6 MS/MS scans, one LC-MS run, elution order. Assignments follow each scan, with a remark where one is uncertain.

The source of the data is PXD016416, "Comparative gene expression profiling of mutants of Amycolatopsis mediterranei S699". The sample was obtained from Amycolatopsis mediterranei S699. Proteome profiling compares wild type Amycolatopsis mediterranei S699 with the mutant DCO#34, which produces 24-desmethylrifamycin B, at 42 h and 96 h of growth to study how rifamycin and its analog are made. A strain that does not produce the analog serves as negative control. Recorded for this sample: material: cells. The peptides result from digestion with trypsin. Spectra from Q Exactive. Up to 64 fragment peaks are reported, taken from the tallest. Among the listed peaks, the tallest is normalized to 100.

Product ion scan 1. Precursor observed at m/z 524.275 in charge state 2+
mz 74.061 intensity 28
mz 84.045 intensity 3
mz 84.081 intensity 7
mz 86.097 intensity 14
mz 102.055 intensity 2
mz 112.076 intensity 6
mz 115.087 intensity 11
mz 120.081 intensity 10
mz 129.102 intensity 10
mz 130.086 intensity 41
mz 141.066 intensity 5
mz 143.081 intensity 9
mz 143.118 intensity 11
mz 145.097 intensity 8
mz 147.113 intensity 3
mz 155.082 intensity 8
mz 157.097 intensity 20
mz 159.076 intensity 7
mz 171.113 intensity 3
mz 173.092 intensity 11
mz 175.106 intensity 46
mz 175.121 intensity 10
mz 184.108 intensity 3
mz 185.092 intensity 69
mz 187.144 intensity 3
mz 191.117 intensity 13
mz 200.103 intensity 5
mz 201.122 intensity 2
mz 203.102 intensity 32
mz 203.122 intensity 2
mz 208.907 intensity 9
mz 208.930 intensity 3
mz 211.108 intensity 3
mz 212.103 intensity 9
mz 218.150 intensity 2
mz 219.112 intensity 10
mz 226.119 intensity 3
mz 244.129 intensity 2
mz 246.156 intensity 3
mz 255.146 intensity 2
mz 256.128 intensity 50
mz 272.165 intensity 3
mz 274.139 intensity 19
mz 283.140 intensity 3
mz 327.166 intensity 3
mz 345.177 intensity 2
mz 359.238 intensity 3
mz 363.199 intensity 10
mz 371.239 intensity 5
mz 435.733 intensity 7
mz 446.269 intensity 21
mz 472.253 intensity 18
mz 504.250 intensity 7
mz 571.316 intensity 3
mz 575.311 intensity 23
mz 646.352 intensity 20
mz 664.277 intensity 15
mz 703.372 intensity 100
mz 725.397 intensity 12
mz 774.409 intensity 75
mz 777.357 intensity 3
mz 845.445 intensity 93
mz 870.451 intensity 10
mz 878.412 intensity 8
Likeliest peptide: TTAAGAESLAR
Posterior probability: 99%
Measured neutral mass: 1046.535 Da; Stretches of unproven order: none
Fragment ions: 703.37 -> y7; 845.45 -> y9; 774.41 -> y8; 185.09 -> b2-H2O; 256.13 -> b3-H2O; 175.11 -> a2; 203.10 -> b2; 74.06 -> a1; 575.31 -> y5; 446.27 -> y4; 646.35 -> y6; 274.14 -> b3; 86.10 -> immonium L/I; 173.09 -> int(TA); 115.09 -> int(AA-CO); 175.12 -> y1; 143.08 -> int(AA); 145.10 -> int(TA-CO); 155.08 -> int(TA-H2O); 200.10 -> int(AAG); 246.16 -> y2; 84.05 -> immonium E-H2O; 226.12 -> int(TAA-H2O); 359.24 -> y3; 327.17 -> b4-H2O; 102.06 -> immonium E; 244.13 -> int(TAA); 345.18 -> b4; 201.12 -> int(SL)

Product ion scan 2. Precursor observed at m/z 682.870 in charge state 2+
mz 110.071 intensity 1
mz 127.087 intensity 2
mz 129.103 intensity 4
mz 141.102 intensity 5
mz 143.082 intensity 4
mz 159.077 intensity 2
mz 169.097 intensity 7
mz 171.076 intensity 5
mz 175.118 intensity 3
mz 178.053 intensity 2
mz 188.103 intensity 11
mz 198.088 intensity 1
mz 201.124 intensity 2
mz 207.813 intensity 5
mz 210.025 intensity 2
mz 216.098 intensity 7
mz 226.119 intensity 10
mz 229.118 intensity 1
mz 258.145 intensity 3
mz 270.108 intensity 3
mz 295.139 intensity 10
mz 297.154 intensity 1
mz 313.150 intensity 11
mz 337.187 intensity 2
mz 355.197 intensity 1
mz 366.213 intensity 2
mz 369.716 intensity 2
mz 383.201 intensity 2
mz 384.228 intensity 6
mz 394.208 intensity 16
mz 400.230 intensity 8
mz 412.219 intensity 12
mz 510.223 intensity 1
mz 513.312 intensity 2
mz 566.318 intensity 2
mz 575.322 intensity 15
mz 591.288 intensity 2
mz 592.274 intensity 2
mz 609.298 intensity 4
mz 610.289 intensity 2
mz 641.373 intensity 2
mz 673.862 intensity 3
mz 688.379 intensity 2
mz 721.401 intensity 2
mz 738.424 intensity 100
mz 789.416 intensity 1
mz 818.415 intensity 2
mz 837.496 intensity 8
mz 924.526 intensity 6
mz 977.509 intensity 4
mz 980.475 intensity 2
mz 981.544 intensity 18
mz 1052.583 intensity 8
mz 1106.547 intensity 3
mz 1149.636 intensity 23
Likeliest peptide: NTPAGSVPGALPQR
Posterior probability: 99%
Measured neutral mass: 1363.725 Da; Stretches of unproven order: N1-T2, G9-A10, P12-Q13
Fragment ions: 738.42 -> y7; 1149.64 -> y12; 981.54 -> y10; 575.32 -> y12^2; 412.22 -> int(PAGSV); 313.15 -> b3; 188.10 -> a2; 226.12 -> int(PQ); 295.14 -> b3-H2O; 400.23 -> y3; 1052.58 -> y11; 837.50 -> y8; 216.10 -> b2; 169.10 -> int(PA); 924.53 -> y9; 141.10 -> int(PA-CO); 609.30 -> b7-H2O; 175.12 -> y1; 673.86 -> p-H2O^2; 566.32 -> y12-H2O^2; 641.37 -> y6; 513.31 -> y4; 383.20 -> y3-NH3; 369.72 -> y7^2; 721.40 -> y7-NH3; 198.09 -> b2-H2O

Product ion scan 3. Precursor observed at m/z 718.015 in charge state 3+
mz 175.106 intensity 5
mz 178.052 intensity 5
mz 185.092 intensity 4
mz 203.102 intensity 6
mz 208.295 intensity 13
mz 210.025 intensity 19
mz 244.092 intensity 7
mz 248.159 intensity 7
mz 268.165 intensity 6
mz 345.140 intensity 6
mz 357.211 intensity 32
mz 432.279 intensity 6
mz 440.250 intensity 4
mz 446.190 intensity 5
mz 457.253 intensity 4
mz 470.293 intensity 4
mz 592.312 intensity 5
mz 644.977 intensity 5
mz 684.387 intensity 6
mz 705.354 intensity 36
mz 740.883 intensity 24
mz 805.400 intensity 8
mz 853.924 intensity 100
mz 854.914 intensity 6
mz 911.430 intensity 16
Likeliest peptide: TTQDPEAPEGVDLDRPNAAR
Posterior probability: 90%
Measured neutral mass: 2151.023 Da; Stretches of unproven order: P8-E9, G10-D14, R15-R20
Fragment ions: 853.92 -> y16^2; 705.35 -> y13^2; 740.88 -> y14^2; 911.43 -> y17^2; 805.40 -> y15^2; 244.09 -> int(QD); 684.39 -> y6; 203.10 -> b2; 345.14 -> int(TQD); 592.31 -> y11^2; 446.19 -> b4; 175.11 -> a2; 185.09 -> b2-H2O

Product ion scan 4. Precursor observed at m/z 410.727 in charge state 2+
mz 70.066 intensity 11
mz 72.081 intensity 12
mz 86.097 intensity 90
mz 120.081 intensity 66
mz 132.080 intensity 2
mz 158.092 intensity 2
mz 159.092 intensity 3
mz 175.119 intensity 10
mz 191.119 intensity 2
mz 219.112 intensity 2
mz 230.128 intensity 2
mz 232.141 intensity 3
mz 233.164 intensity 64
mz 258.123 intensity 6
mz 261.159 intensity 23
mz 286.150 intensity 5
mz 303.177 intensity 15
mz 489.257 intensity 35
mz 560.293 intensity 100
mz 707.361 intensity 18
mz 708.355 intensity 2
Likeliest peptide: LFAWAGR
Posterior probability: 99%
Measured neutral mass: 819.439 Da; Stretches of unproven order: none
Fragment ions: 560.29 -> y5; 86.10 -> immonium L/I; 120.08 -> immonium F; 233.16 -> a2; 489.26 -> y4; 261.16 -> b2; 707.36 -> y6; 303.18 -> y3; 175.12 -> y1; 258.12 -> int(AW); 286.15 -> y3-NH3; 159.09 -> immonium W; 232.14 -> y2; 191.12 -> int(FA-CO); 219.11 -> int(FA); 158.09 -> y1-NH3; 230.13 -> int(AW-CO)

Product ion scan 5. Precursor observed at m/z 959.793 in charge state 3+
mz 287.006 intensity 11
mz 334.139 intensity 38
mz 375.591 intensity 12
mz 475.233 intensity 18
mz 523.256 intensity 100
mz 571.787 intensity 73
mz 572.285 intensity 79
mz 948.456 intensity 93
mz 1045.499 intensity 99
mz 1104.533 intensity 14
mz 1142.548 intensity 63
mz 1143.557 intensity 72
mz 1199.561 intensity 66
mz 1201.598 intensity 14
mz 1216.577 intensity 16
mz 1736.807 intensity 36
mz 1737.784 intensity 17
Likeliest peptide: AFDLGVTHFDLANNYGPPPGSAEAGFGR
Posterior probability: 60%
Measured neutral mass: 2876.357 Da
Fragment ions: 523.26 -> y11^2; 1045.50 -> y11; 948.46 -> y10; 572.29 -> y12^2 M+1; 571.79 -> y12^2; 1143.56 -> y12 M+1; 1199.56 -> y13; 1142.55 -> y12; 334.14 -> b3; 1216.58 -> b11

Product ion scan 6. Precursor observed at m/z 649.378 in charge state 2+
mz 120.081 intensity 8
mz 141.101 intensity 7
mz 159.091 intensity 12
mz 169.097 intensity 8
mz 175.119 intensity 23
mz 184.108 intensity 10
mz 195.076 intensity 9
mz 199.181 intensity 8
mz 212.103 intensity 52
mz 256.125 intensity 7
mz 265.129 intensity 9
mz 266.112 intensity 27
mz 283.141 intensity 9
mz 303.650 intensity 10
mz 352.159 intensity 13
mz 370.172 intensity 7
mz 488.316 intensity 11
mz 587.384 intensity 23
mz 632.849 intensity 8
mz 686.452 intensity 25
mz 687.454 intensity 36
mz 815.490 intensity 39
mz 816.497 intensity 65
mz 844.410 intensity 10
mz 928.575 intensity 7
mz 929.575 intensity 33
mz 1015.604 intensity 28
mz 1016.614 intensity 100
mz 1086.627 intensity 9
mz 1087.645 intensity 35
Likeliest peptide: NPASLEVVSLLR
Posterior probability: 99%
Measured neutral mass: 1296.741 Da; Stretches of unproven order: N1-P2, S9-L11
Fragment ions: 212.10 -> b2; 815.49 -> y7; 1015.60 -> y9; 266.11 -> b3-NH3; 686.45 -> y6; 175.12 -> y1; 587.38 -> y5; 352.16 -> b4-H2O; 488.32 -> y4; 184.11 -> a2; 195.08 -> b2-NH3; 1086.63 -> y10; 283.14 -> b3; 265.13 -> b3-H2O; 169.10 -> int(PA); 928.58 -> y8; 141.10 -> int(PA-CO); 370.17 -> b4; 256.13 -> int(PAS)